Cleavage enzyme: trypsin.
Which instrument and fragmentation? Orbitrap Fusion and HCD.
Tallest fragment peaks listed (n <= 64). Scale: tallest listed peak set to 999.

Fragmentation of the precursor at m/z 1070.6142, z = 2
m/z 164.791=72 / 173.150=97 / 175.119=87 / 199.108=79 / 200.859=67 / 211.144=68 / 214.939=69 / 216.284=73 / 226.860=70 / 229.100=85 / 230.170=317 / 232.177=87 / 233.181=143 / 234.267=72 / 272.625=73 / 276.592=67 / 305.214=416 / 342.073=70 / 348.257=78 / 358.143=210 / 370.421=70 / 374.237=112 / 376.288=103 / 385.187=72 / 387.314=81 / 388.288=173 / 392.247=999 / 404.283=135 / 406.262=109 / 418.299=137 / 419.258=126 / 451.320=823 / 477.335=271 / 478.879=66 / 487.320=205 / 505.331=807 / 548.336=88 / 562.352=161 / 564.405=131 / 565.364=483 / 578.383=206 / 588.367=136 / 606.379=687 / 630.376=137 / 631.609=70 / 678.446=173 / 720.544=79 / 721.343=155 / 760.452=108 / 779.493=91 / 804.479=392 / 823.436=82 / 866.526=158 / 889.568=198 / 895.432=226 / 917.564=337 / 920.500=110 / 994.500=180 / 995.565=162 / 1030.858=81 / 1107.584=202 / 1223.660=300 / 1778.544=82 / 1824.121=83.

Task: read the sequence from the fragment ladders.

The neutral mass is 2139.214 Da for the 2+ precursor at m/z 1070.6142.

y series, C-terminal end first, starting from the mass of water plus a proton (19.018):
y1 451.320: +432.302 = K(+304.21)
y2 565.364: +114.044 = N
y3 678.446: +113.082 = L/I
y4 779.493: +101.047 = T
y5 866.526: +87.033 = S
y6 995.565: +129.039 = E
y8 1223.660: +228.095 = a gap consistent with D + L/I, or E + V, or M + P, or N + N
MH+ - last y ion: 916.56 = a gap, left open

Reading the b ions from the N-terminus, with a proton (1.007) as the start:
b1 392.247: +391.240 = S with the terminal +304.21
b2 505.331: +113.084 = L/I
b3 606.379: +101.048 = T
b5 804.479: +198.100 = a gap consistent with P + T
b6 917.564: +113.085 = L/I

That gives [+304.2071]-SLT<198.100>L<228.095>ESTLNK[+304.2071]; these steps do not settle the rest. L = Leu or Ile.

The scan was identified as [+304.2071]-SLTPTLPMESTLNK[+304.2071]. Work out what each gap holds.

198.100 = PT (calculated 198.100)
228.095 = PM (calculated 228.093)
Peptide mass: 2139.211 Da (calculated).

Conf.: 99%
Annotated peaks:
* 392.247 = b1
* 451.320 = y1
* 505.331 = b2
* 606.379 = b3
* 565.364 = y2
* 305.214 = cleaved tag
* 804.479 = b5
* 917.564 = b6
* 1223.660 = y8
* 477.335 = a2
* 358.143 = internal-PME
* 578.383 = a3
* 487.320 = b2-H2O
* 889.568 = a6
* 678.446 = y3
* 995.565 = y6
* 866.526 = y5
* 588.367 = b3-H2O
* 779.493 = y4
* 548.336 = y2-NH3
* 229.100 = internal-PM
* 199.108 = internal-TP
* 211.144 = internal-LP